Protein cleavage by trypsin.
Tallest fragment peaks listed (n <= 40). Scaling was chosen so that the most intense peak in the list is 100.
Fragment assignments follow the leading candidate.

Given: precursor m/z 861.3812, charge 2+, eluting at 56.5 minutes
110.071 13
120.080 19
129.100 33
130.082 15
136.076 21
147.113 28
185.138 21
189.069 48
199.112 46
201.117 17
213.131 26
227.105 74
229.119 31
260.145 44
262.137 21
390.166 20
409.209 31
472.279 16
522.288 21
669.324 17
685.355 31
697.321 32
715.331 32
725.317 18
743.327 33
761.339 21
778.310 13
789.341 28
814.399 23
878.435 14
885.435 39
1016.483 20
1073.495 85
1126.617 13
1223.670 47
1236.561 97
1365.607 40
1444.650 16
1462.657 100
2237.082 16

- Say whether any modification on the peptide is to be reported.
  The answer is no.

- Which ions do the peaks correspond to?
  m/z 120.080: F immonium
m/z 136.076: Y immonium
m/z 147.113: y1+
m/z 189.069: b2+
m/z 227.105: internal PE
m/z 262.137: y2+
m/z 390.166: internal PEY
m/z 409.209: y3+
m/z 522.288: y4+
m/z 685.355: y5+
m/z 814.399: y6+
m/z 885.435: y7+
m/z 1016.483: y8+
m/z 1073.495: y9+
m/z 1236.561: y10+
m/z 1365.607: y11+
m/z 1444.650: y12-H2O+
m/z 1462.657: y12+

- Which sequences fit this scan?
  1. MGAPEYGMAEYLFDK [very strong]

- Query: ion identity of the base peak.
  The m/z 1462.657 peak is y12+, meaning the last 12 residues (PEYGMAEYLFDK), charge 1+.

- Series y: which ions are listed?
  y1, y2, y3, y4, y5, y6, y7, y8, y9, y10, y11 and y12.

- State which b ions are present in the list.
  b2.

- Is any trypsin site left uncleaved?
  No, none.